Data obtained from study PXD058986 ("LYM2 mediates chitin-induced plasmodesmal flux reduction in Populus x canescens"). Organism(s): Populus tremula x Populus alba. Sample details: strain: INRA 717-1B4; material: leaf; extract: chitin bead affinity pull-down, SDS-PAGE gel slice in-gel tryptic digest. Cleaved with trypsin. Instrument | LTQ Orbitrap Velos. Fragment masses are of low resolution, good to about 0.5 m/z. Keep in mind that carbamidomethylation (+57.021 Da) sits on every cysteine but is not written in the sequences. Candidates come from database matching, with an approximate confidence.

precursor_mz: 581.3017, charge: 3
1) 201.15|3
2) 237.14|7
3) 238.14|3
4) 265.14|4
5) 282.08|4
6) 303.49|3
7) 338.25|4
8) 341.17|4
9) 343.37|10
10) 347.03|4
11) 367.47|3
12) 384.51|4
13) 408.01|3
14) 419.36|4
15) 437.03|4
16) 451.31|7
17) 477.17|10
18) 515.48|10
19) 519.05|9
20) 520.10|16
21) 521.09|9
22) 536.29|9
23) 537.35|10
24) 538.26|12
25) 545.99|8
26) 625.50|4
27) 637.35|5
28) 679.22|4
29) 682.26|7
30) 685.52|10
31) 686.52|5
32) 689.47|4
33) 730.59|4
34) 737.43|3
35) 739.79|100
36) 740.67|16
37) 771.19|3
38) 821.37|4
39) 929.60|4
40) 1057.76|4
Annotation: 338.25 (y2 +YR), 538.26 (y4 +SL), 685.52 (y5 +F), 343.37 (y5^2), 625.50 (y11^2), 682.26 (y12^2 +L), 739.79 (y13^2 +D), 265.14 (b2 +TY), 408.01 (b7^2), 1057.76 (b10 +SGV), 637.35 (b12-H2O^2), 237.14 (a2), 686.52 (y5 iso1)
Top hit: TYDLIHASGVFSLYR
Assignment confidence: very strong, 99%
Other contenders: nothing close
Modified residues: none
Molecular formula: C81H120N20O23
Mass error: -0.1 ppm
Intensity explained: 51%
Bond coverage: 7 of 14
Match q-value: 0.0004